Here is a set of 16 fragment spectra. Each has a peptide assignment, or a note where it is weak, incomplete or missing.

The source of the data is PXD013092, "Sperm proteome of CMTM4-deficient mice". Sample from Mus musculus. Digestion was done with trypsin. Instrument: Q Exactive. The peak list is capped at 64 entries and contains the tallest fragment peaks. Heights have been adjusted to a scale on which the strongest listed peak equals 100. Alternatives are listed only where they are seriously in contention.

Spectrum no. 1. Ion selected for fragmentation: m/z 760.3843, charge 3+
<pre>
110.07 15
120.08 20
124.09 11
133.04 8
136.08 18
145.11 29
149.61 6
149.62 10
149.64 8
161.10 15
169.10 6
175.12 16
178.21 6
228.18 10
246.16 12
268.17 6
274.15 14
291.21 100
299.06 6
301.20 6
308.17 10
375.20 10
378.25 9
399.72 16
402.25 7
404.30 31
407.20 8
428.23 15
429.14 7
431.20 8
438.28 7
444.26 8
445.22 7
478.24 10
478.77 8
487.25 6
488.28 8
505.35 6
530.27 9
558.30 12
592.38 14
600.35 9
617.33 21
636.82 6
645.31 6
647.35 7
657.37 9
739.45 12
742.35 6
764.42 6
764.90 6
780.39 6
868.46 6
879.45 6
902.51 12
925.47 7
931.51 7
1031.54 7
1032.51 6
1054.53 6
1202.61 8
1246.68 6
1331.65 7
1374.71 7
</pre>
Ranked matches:
1) (itraq4)-FDINDATGDLDANRPVPFR via the M+2 peak (0.60)
2) another sequence or form (0.40)
Peak annotations: y1 175.12, y8^2+ 478.77, y14^2+ 764.90, b2 407.20, y9-17 1054.53, immonium F 120.08, tag ion 145.11

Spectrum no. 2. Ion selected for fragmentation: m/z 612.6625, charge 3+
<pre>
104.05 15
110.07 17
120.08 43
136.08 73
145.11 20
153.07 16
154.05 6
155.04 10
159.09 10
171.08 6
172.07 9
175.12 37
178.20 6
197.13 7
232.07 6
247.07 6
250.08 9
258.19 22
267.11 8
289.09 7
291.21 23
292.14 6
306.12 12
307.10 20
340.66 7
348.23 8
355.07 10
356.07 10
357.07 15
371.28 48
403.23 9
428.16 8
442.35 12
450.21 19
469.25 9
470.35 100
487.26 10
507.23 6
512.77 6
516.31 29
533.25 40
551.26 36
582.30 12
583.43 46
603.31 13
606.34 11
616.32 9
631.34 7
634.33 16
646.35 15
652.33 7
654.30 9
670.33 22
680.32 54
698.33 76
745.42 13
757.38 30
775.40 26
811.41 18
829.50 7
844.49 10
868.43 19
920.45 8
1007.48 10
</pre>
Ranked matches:
1) (itraq4)-IIVIMDSYGS(-h2o)DLVER (0.45)
2) (itraq4)-IIVIMDS(-h2o)YGSDLVER (0.30)
3) (itraq4)-IIVIMDSYGSD(-h2o)LVER (0.05)
4) another sequence or form (0.20)
The doubt is over which residue is modified.
From protein: Long-chain-fatty-acid--CoA ligase 1 (Acsl1, P41216)
Peak annotations, assuming the first: y1 175.12, y3 403.23, y4 516.31, y5 631.34, y7 757.38, y8 920.45, y9 1007.48, b1 258.19, b2 371.28, b3 470.35, b4 583.43, b6 829.50, a3 442.35, immonium M 104.05, immonium Y 136.08, tag ion 145.11

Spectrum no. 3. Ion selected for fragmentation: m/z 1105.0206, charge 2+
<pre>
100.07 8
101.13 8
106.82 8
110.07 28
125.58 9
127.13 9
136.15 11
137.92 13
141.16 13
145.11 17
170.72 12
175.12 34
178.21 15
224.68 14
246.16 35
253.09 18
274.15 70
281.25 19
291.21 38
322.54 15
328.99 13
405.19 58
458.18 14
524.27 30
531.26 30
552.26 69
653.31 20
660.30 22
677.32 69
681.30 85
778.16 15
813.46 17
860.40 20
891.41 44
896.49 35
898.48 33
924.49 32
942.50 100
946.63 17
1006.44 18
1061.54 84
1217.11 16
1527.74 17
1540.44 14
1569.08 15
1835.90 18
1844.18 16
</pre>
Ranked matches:
1) (itraq4)-EMFEITGLHDVDQGWMR via the M+1 peak (0.99)
Modified residues: an iTRAQ 4-plex tag on the N-terminus
Intensity explained: 49%
From protein: Chitinase domain-containing protein 1 (Chid1, Q922Q9)
Residues the ladder does not order: I5-H9, V11-D12, Q13-M16
Peak annotations: y1 175.12, y5 677.32, y7 891.41, y8 1006.44, y13 1527.74, b1 274.15, b2 405.19, b3 552.26, b4 681.30, y5-17 660.30, a1 246.16, a3 524.27, a4 653.31, internal HD 253.09, internal DVDQ 458.18, immonium H 110.07, tag ion 145.11

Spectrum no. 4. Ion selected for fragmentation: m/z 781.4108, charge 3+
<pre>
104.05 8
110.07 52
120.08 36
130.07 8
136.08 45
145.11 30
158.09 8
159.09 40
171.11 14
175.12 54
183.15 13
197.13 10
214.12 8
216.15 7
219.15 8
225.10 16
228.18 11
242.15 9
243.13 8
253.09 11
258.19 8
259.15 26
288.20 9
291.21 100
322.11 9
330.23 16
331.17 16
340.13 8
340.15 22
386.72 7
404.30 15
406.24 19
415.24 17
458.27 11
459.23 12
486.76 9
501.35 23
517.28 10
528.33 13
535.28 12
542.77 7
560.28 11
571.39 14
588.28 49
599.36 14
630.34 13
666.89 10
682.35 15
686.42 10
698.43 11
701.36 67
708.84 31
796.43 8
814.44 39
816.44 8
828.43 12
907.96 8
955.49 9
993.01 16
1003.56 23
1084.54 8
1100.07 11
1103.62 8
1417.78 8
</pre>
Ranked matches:
1) (itraq4)-NVGLAVIDWEEWRPTWAR (0.99)
Modified residues: an iTRAQ 4-plex tag on the N-terminus
Precursor mass error: +0.7 ppm
Intensity explained: 28%
From protein: Hyaluronidase-5 (Hyal5, Q812F3)
Residues the ladder does not order: I7-D8, W9-E11, W12-R13, P14-A17
Peak annotations: y1 175.12, y5 630.34, y7^2+ 486.76, y10^2+ 708.84, y14^2+ 907.96, y16^2+ 993.01, b1 259.15, b3 415.24, b4 528.33, b5 599.36, b6 698.43, y1-17 158.09, y7-17 955.49, y8-17^2+ 542.77, a2 330.23, internal GLA 242.15, immonium W 159.09, tag ion 145.11

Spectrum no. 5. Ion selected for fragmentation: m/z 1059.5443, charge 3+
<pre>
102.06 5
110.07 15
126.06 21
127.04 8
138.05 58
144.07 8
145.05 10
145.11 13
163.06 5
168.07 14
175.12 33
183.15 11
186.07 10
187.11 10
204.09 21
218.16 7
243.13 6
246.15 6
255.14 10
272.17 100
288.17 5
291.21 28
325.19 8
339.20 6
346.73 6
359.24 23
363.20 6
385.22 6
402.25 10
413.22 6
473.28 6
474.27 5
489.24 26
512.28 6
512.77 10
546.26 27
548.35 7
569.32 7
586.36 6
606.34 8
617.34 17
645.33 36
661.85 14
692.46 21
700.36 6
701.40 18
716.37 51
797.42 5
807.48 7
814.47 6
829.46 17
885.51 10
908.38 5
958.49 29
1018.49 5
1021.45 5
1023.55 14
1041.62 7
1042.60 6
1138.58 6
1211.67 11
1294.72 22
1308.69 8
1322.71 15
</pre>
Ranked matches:
1) (itraq4)-TQDGVALEIQPLN(deam)SQEGLDSEDK(itraq4)EK(itraq4) (0.45)
2) (itraq4)-TQDGVALEIQPLNSQEGLDSEDK(itraq4)EK(itraq4) via the M+1 peak (0.15)
3) (itraq4)-TQDGVALEIQPLNSQ(deam)EGLDSEDK(itraq4)EK(itraq4) (0.15)
4) (itraq4)-TQDGVALEIQ(deam)PLNSQEGLDSEDK(itraq4)EK(itraq4) (0.10)
The extra dalton could be deamidation or an isotope peak.
From protein: Plasma membrane calcium-transporting ATPase 4 (Atp2b4, Q6Q477)
Peak annotations, assuming the first: y1 291.21, y3 692.46, y3^2+ 346.73, y4 807.48, y6 1023.55, y6^2+ 512.28, y7 1138.58, y9 1308.69, b1 246.15, b3 489.24, b4 546.26, b5 645.33, b6 716.37, b7 829.46, b8 958.49, y2-18 402.25, y8-18^2+ 617.34, a1 218.16, internal IQP 339.20, immonium E 102.06, tag ion 145.11

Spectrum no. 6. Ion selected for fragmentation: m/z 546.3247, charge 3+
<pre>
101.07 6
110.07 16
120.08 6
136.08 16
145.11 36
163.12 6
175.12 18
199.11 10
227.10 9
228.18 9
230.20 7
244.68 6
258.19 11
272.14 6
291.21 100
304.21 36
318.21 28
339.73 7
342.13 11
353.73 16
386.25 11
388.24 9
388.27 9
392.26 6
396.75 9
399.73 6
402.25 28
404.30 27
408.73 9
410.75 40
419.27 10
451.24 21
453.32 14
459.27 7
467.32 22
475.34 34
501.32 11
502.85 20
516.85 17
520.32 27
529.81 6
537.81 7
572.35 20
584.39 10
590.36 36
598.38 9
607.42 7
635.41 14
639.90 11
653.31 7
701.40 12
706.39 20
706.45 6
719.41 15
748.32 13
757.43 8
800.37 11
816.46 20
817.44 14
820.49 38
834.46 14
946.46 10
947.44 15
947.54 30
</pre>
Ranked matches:
1) (itraq4)-K(itraq4)AFANPEDALK(itraq4) via the M+1 peak (0.90)
Modified residues: an iTRAQ 4-plex tag on the N-terminus, an iTRAQ 4-plex tag on K1 and an iTRAQ 4-plex tag on K11
Intensity explained: 49%
From protein: Prostaglandin E synthase (Ptges, Q9JM51)
Residues the ladder does not order: K1-A2
Peak annotations: y1 291.21, y2 404.30, y3 475.34, y4 590.36, y5 719.41, y6 816.46, y6^2+ 408.73, b2^2+ 244.68, b3 635.41, b3^2+ 318.21, b4 706.45, b4^2+ 353.73, b5 820.49, b5^2+ 410.75, b6^2+ 459.27, y4-18 572.35, y5-18 701.40, y6-18^2+ 399.73, a3 607.42, internal PE-28 199.11, internal PE 227.10, internal PED 342.13, immonium F 120.08, tag ion 145.11

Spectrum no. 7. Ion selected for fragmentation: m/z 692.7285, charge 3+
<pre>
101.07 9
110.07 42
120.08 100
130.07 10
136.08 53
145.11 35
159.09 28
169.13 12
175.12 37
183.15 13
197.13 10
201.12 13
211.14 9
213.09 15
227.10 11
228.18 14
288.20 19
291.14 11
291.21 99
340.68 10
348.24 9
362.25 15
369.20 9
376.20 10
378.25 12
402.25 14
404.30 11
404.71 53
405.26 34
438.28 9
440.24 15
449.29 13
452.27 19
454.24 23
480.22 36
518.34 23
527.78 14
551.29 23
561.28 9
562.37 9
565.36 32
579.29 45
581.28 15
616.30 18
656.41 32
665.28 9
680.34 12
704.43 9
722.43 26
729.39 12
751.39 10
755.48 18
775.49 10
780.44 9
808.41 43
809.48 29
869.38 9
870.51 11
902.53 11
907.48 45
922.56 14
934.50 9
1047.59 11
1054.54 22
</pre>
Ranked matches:
1) (itraq4)-SHPDVAGVFVLSGFLNK(itraq4) via the M+1 peak (0.90)
Modified residues: an iTRAQ 4-plex tag on the N-terminus and an iTRAQ 4-plex tag on K17
Intensity explained: 49%
From protein: Lysophospholipase-like protein 1 (Lyplal1, Q3UFF7)
Residues the ladder does not order: S1-H2, P3-D4, L11-S12, G13-F14
Peak annotations: y1 291.21, y2 405.26, y3 518.34, y5 722.43, y7 922.56, b2 369.20, b4 581.28, b4^2+ 291.14, b5 680.34, b5^2+ 340.68, b6 751.39, b6^2+ 376.20, b7 808.41, b7^2+ 404.71, b8 907.48, b8^2+ 454.24, b9 1054.54, b9^2+ 527.78, internal LS 201.12, internal PD 213.09, immonium H 110.07, immonium F 120.08, tag ion 145.11

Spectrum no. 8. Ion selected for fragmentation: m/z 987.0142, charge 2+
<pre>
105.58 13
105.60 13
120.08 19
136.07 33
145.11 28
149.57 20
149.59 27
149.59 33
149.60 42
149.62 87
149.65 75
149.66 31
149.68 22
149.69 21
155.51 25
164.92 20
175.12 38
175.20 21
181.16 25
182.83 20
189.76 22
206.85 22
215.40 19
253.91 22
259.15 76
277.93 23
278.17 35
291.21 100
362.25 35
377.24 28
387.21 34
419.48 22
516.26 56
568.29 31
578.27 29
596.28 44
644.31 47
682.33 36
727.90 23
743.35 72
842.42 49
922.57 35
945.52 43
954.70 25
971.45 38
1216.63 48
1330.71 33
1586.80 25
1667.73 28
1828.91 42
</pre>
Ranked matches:
1) (itraq4)-NQEQLAAELAEFTAK(itraq4) with a sodium ion in place of a proton (+21.982 Da) (unlocalised) (0.90)
From protein: Radixin (Rdx, P26043)
Peak annotations: y1 291.21, y2 362.25, y7 945.52, y10 1216.63, y13 1586.80, b1 259.15, b2 387.21, b3 516.26, b4 644.31, immonium F 120.08, tag ion 145.11

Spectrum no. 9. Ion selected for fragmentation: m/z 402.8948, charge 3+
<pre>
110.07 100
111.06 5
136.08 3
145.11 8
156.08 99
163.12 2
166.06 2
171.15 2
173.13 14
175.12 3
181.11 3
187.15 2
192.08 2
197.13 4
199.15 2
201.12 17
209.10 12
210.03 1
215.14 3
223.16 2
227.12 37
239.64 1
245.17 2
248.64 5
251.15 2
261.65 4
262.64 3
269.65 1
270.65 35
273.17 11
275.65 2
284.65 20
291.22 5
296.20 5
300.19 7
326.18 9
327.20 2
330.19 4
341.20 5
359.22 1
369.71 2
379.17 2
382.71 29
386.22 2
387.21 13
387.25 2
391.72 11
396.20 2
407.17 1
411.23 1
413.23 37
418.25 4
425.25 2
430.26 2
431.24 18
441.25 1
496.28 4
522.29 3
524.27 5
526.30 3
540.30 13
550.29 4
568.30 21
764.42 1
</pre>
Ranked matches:
1) (itraq4)-QGTHITVVAH (0.99)
Modified residues: an iTRAQ 4-plex tag on the N-terminus
Precursor mass error: -1.1 ppm
Intensity explained: 80%
From protein: Pyruvate dehydrogenase E1 component subunit beta, mitochondrial (Pdhb, Q9D051)
Residues the ladder does not order: none
Peak annotations: y1 156.08, y2 227.12, y3 326.18, y4 425.25, y5 526.30, b1 273.17, b2 330.19, b3 431.24, b4 568.30, b4^2+ 284.65, b5^2+ 341.20, b6^2+ 391.72, b7^2+ 441.25, y2-18 209.10, b3-18 413.23, b4-18 550.29, b4-18^2+ 275.65, b6-18 764.42, b6-18^2+ 382.71, a1 245.17, a4 540.30, internal VV-28 171.15, internal TV-28 173.13, internal IT-28 187.15, internal IT-18 197.13, internal VV 199.15, internal TV 201.12, internal IT 215.14, internal HI-28 223.16, internal HI 251.15, internal TVV 300.19, immonium H 110.07, tag ion 145.11

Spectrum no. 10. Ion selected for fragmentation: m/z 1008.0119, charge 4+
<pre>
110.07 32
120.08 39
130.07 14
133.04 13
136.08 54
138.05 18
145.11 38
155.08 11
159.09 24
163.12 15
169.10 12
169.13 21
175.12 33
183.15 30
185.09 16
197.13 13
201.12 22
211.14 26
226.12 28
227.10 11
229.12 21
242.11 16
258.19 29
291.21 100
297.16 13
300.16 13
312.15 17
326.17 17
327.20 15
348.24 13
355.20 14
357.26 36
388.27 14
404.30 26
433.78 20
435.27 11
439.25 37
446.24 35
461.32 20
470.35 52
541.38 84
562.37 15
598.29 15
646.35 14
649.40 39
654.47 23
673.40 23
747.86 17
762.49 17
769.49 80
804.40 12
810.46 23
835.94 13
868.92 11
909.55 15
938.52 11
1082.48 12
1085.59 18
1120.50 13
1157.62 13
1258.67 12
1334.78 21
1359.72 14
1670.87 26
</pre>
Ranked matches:
1) (itraq4)-ATEPQNC(cam)HLIEGLEN(deam)GSEDIDILPSGLAFISTGLK(itraq4) via the M+1 peak (0.90)
Modified residues: an iTRAQ 4-plex tag on the N-terminus, carbamidomethylation on C7, deamidation on N15 and an iTRAQ 4-plex tag on K35
Intensity explained: 38%
From protein: Serum paraoxonase/lactonase 3 (Pon3, Q62087)
Residues the ladder does not order: A1-E3, P4-H8, I10-G12, N15-D19, I20-L23, P24-A28
Peak annotations: y1 291.21, y2 404.30, y3 461.32, y4 562.37, y5 649.40, y6 762.49, y7 909.55, y12 1334.78, b3 446.24, b8 1082.48, b9^2+ 598.29, b12^2+ 747.86, b13^2+ 804.40, b14^2+ 868.92, b19^2+ 1120.50, y23-18^2+ 1258.67, internal PSG 242.11, internal IEG 300.16, internal LPSG 355.20, internal DILP 439.25, immonium H 110.07, immonium F 120.08, immonium C(cam) 133.04, tag ion 145.11

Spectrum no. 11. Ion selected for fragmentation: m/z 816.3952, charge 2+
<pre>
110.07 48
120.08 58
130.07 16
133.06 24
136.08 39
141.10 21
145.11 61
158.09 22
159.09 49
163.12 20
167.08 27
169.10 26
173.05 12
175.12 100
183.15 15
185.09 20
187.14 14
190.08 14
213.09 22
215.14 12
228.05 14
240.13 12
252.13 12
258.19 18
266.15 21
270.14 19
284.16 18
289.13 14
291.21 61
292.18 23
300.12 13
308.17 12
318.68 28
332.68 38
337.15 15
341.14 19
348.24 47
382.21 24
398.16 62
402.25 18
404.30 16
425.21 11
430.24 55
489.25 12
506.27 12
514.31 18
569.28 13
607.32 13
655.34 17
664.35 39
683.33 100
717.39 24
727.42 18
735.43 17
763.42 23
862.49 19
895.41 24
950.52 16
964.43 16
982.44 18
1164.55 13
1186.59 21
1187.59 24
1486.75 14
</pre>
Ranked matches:
1) (itraq4)-YFGGNPDSVTIFGN (0.99)
Modified residues: an iTRAQ 4-plex tag on the N-terminus
Precursor mass error: +0.6 ppm
Intensity explained: 27%
From protein: Carboxylesterase 5A (Ces5a, Q6AW46)
Residues the ladder does not order: F2-G4, P6-D7, V9-I11
Peak annotations: y1 133.06, y2 190.08, y3 337.15, b1 308.17, b4 569.28, b5 683.33, b7 895.41, b8 982.44, y2-17 173.05, b8-18 964.43, b10-18 1164.55, a5 655.34, internal PDS 300.12, immonium F 120.08, immonium Y 136.08, tag ion 145.11

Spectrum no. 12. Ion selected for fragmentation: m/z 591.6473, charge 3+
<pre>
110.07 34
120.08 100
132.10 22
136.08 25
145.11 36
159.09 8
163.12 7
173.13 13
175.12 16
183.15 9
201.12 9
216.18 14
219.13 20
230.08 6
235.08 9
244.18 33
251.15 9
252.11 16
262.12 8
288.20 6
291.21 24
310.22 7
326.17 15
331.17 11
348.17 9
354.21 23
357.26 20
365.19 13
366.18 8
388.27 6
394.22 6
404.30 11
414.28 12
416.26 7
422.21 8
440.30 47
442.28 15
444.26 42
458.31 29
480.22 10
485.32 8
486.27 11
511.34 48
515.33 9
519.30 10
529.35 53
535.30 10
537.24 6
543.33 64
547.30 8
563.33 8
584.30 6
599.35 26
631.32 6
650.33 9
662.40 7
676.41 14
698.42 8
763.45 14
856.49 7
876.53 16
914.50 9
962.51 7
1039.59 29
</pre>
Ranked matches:
1) (itraq4)-VITAFNDGLNHLDSL (0.99)
Modified residues: an iTRAQ 4-plex tag on the N-terminus
Precursor mass error: -1.5 ppm
Intensity explained: 51%
Residues the ladder does not order: N6-G8, L9-N10, H11-D13
Peak annotations: y1 132.10, y2 219.13, y5 584.30, b1 244.18, b2 357.26, b3 458.31, b4 529.35, b5 676.41, b8 962.51, y2-18 201.12, b3-18 440.30, b4-18 511.34, a1 216.18, internal ND 230.08, internal HL 251.15, internal NH 252.11, internal FN 262.12, internal LNH 365.19, internal HLD 366.18, internal GLNH 422.21, internal NHLD 480.22, immonium H 110.07, immonium F 120.08, tag ion 145.11

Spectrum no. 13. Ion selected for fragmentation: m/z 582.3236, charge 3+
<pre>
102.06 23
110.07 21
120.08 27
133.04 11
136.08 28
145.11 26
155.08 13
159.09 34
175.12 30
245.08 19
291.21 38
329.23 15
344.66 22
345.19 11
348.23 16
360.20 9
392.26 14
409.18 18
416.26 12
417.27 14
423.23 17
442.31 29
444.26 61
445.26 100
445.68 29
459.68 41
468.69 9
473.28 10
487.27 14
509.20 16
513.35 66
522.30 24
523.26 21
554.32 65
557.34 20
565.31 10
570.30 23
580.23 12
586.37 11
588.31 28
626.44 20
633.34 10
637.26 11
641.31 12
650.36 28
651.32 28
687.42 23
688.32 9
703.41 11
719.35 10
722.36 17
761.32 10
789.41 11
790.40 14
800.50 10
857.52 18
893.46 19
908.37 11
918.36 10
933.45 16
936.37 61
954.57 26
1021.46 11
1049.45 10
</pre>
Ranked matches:
1) (itraq4)-DLNTMAPGLTIQAVR via the M+1 peak (0.99)
Modified residues: an iTRAQ 4-plex tag on the N-terminus
Intensity explained: 17%
From protein: Erlin-1 (Erlin1, Q91X78)
Residues the ladder does not order: D1-N3, Q12-V14
Peak annotations: y1 175.12, y4 473.28, y5 586.37, y6 687.42, y7 800.50, y8 857.52, y9 954.57, b3 487.27, b4 588.31, b5 719.35, b6 790.40, b4-18 570.30, tag ion 145.11

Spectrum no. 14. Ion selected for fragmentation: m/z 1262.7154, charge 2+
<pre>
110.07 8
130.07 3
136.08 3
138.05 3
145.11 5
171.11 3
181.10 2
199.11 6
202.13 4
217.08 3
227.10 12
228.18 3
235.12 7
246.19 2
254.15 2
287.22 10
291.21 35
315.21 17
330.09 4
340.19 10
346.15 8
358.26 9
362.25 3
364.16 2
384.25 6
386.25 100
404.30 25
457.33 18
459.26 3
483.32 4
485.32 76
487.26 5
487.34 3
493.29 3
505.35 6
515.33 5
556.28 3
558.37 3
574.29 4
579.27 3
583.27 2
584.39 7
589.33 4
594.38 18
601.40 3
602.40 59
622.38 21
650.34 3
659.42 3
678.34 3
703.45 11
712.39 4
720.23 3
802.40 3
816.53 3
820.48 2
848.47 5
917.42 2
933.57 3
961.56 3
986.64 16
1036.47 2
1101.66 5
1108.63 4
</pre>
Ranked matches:
1) (itraq4)-GIAVHPELFSIDN(deam)GLLTPTLK(itraq4) (0.99)
Modified residues: an iTRAQ 4-plex tag on the N-terminus, deamidation on N13 and an iTRAQ 4-plex tag on K21
Precursor mass error: -1.2 ppm
Intensity explained: 87%
From protein: Long-chain-fatty-acid--CoA ligase 1 (Acsl1, P41216)
Residues the ladder does not order: P6-E7, S10-D12, G14-L15
Peak annotations: y1 291.21, y2 404.30, y3 505.35, y4 602.40, y5 703.45, y6 816.53, y8 986.64, y9 1101.66, b1 202.13, b2 315.21, b3 386.25, b4 485.32, b5 622.38, b7 848.47, b8 961.56, b9 1108.63, b12^2+ 712.39, y3-18 487.34, y4-18 584.39, b10-18^2+ 589.33, a2 287.22, a3 358.26, a4 457.33, a5 594.38, a7 820.48, a8 933.57, internal AV 171.11, internal TP-18 181.10, internal TP 199.11, internal PE 227.10, internal HP 235.12, internal PEL 340.19, internal HPE-18 346.15, internal HPE 364.16, internal PELF 487.26, internal PELFS 574.29, immonium H 110.07, tag ion 145.11

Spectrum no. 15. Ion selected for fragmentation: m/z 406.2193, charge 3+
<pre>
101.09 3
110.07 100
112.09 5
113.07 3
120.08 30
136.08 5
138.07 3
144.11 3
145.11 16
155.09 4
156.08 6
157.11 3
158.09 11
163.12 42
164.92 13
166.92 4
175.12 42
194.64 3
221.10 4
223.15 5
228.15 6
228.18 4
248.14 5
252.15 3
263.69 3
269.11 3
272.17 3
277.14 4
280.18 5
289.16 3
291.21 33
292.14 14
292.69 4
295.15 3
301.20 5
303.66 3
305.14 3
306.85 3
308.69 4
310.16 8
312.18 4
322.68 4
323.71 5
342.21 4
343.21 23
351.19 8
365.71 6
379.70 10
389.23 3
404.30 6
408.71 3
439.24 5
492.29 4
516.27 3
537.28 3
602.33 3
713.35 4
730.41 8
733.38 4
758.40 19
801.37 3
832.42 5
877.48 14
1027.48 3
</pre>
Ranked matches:
1) (itraq4)-SR(me2)GGGGGGFHR (0.85)
2) another sequence or form (0.15)
Modified residues: an iTRAQ 4-plex tag on the N-terminus and dimethylation on R2
Precursor mass error: +1.5 ppm
Intensity explained: 47%
From protein: Splicing factor, proline- and glutamine-rich (Sfpq, Q8VIJ6)
Residues the ladder does not order: S1-R2
Peak annotations: y1 175.12, y2 312.18, y4 516.27, y9 801.37, b6^2+ 322.68, b7^2+ 351.19, b8 758.40, b8^2+ 379.70, y1-18 157.11, y1-17 158.09, y2-17 295.15, b3-18^2+ 228.15, a8 730.41, immonium H 110.07, immonium R-17 112.09, immonium F 120.08, tag ion 145.11

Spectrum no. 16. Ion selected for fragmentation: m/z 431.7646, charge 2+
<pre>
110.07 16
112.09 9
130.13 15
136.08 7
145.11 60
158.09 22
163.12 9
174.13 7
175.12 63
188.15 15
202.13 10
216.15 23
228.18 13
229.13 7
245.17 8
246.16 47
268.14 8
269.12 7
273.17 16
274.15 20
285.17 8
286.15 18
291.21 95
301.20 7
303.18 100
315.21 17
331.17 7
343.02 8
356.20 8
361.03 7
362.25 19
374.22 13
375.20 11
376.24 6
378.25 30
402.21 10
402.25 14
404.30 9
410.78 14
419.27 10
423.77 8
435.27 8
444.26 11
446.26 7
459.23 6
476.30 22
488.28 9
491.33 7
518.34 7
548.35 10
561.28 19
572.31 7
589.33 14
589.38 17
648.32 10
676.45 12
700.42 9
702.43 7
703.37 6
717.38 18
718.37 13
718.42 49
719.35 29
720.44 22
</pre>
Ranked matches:
1) RSSLGAK(itraq4) (0.45)
2) RSSIGAK(itraq4) (0.45)
I/L variants: identical fragment masses.
Peak annotations, assuming the first: y1 291.21, y2 362.25, y3 419.27, b3 331.17, b4 444.26, b6 572.31, y3-17 402.25, a2 216.15, a3 303.18, immonium R-17 112.09, tag ion 145.11